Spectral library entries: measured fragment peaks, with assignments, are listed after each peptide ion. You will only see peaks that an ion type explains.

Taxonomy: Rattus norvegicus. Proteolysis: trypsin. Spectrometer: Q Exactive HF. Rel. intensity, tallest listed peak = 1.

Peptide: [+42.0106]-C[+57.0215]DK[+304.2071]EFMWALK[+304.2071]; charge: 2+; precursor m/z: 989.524
1) [120.081] 0.36 Imm-F
2) [159.092] 0.12 Imm-W
3) [305.214] 0.43 whole tag
4) [451.320] 1.00 y1
5) [564.404] 0.37 y2
6) [635.442] 0.42 y3
7) [750.377] 0.22 b3
8) [821.520] 0.44 y4
9) [851.425] 0.10 a4
10) [879.420] 0.52 b4
11) [952.561] 0.27 y5
12) [998.490] 0.17 a5
13) [1026.486] 0.59 b5
14) [1099.631] 0.21 y6
15) [1129.535] 0.16 a6
16) [1157.530] 0.83 b6
17) [1228.673] 0.10 y7
18) [1315.613] 0.25 a7
19) [1343.608] 0.45 b7
20) [1414.646] 0.57 b8
21) [1527.729] 0.30 b9
22) [1660.975] 0.28 y8
Conf.: 99%

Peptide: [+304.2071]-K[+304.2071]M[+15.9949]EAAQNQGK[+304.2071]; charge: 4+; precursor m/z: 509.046
1) [200.103] 0.04 int. AQ
2) [226.164] 0.05 y1 2+
3) [243.109] 0.06 int. QN
4) [305.214] 0.17 whole tag
5) [451.320] 0.34 y1
6) [619.375] 0.10 y3-NH3
7) [636.400] 0.10 y3
8) [709.521] 0.04 a1
9) [733.415] 0.05 y4-NH3
10) [737.516] 0.34 b1
11) [750.442] 0.04 y4
12) [820.553] 0.05 b2-CH4SO
13) [884.552] 0.40 b2
14) [949.596] 0.30 b3-CH4SO
15) [985.600] 0.07 a3
16) [1013.594] 1.00 b3
17) [1020.633] 0.24 b4-CH4SO
18) [1056.637] 0.17 a4
19) [1084.632] 0.78 b4
20) [1091.670] 0.29 b5-CH4SO
21) [1127.671] 0.12 a5
22) [1155.668] 0.56 b5
23) [1219.730] 0.16 b6-CH4SO
24) [1255.734] 0.07 a6
25) [1283.728] 0.25 b6
26) [1333.773] 0.06 b7-CH4SO
27) [1397.767] 0.08 b7
28) [2033.165] 0.12 precursor
Conf.: 99%